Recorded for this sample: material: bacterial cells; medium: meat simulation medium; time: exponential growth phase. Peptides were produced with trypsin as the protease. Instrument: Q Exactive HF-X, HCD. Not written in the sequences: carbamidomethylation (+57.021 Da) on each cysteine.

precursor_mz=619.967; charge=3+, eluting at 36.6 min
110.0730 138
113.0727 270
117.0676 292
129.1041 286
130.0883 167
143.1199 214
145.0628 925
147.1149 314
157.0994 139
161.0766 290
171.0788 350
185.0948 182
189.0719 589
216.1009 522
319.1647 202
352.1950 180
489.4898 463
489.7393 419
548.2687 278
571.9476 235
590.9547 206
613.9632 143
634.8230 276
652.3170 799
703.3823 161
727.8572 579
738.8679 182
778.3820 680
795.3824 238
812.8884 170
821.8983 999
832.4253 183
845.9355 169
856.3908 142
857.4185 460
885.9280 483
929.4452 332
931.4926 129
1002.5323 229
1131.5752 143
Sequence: SGASTGEHEAVELRDGDK 99%
Modified residues: none; Calculated mass: 1856.8500 Da; Intensity explained: 67%; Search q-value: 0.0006; Specificity: one end was not made by the enzyme
Marked peaks:
y1: 147.1149
y3: 319.1647
y6: 703.3823
y6^2+: 352.1950
y7: 832.4253
y8: 931.4926
y9: 1002.5323
y10: 1131.5752
y11^2+: 634.8230
y13^2+: 727.8572
y14^2+: 778.3820
y15^2+: 821.8983
y15^3+: 548.2687
y16^2+: 857.4185
y16^3+: 571.9476
y17^2+: 885.9280
y17^3+: 590.9547
b2: 145.0628
b3: 216.1009
b17^2+: 856.3908
y1-18: 129.1041
y1-17: 130.0883
y15-18^2+: 812.8884
a2: 117.0676
prec-18^3+: 613.9632
prec^2+: 929.4452
Imm-H: 110.0730